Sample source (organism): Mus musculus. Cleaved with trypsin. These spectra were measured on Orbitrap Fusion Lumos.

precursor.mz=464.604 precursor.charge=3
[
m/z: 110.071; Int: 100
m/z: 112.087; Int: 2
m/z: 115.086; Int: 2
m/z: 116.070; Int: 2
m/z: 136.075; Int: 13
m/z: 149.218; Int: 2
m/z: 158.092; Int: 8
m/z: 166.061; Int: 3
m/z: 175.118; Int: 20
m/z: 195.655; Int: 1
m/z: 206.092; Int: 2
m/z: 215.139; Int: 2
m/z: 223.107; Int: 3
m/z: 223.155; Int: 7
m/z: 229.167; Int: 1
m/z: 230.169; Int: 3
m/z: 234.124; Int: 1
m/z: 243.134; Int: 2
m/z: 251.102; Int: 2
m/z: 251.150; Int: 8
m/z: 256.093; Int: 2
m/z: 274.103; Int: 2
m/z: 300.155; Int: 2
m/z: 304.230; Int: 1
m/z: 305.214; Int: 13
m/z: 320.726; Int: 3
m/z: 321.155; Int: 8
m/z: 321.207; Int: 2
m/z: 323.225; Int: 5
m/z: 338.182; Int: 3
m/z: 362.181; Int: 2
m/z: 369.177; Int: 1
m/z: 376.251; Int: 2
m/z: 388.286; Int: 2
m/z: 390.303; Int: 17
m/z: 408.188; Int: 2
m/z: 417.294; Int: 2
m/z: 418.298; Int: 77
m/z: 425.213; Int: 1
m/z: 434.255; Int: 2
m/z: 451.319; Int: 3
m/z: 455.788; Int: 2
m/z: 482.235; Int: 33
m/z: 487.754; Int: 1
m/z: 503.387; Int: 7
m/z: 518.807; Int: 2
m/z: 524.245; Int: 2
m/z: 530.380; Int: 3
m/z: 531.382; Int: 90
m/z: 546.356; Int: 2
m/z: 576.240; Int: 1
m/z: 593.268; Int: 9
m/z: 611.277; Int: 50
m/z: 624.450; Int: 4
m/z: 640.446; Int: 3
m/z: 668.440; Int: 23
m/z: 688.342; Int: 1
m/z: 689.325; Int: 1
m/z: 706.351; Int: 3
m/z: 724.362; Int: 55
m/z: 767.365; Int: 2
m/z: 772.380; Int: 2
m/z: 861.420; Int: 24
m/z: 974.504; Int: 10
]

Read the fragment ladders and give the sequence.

The precursor's neutral mass is 1390.790 Da, given m/z 464.604 and charge 3+.

y ions read from the C-terminal end; the starting point is water plus a proton (19.018):
y1 175.118: +156.100 = R
y2 338.182: +163.064 = Y
y3 425.213: +87.031 = S
y4 482.235: +57.022 = G
y5 611.277: +129.042 = E
y6 724.362: +113.085 = L/I
y7 861.420: +137.058 = H
y8 974.504: +113.084 = L/I
Whole peptide (MH+) minus the last y ion: 417.29 = L/I with the terminal +304.21

Here is the b series, read from the N-terminus and starting from a proton (1.007):
b1 418.298: +417.291 = L/I with the terminal +304.21
b2 531.382: +113.084 = L/I
b3 668.440: +137.058 = H

The matched peptide reads (tmtpro)-IIHLEGSYR and has a calculated mass of 1390.789 Da. The masses do not tell L from I, so that choice is not read from the ladders.

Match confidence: near certain, 99%
Identified fragments:
| m/z | ion |
|---|---|
| 110.071 | imm H |
| 531.382 | b2 |
| 418.298 | b1 |
| 724.362 | y6 |
| 611.277 | y5 |
| 482.235 | y4 |
| 861.420 | y7 |
| 668.440 | b3 |
| 175.118 | y1 |
| 390.303 | a1 |
| 305.214 | whole tag |
| 136.075 | imm Y |
| 974.504 | y8 |
| 593.268 | y5-H2O |
| 251.150 | IH internal |
| 321.155 | y2-NH3 |
| 158.092 | y1-NH3 |
| 503.387 | a2 |
| 223.155 | IH-CO internal |
| 640.446 | a3 |
| 223.107 | SY-CO internal |
| 338.182 | y2 |
| 706.351 | y6-H2O |
| 408.188 | y3-NH3 |
| 274.103 | EGS internal |
| 112.087 | imm R-NH3 |
| 455.788 | b5++ |
| 251.102 | SY internal |
| 256.093 | EGS-H2O internal |
| 215.139 | LE-CO internal |
| 243.134 | LE internal |
| 300.155 | LEG internal |
| 518.807 | b7-H2O++ |
| 425.213 | y3 |
| 487.754 | y8++ |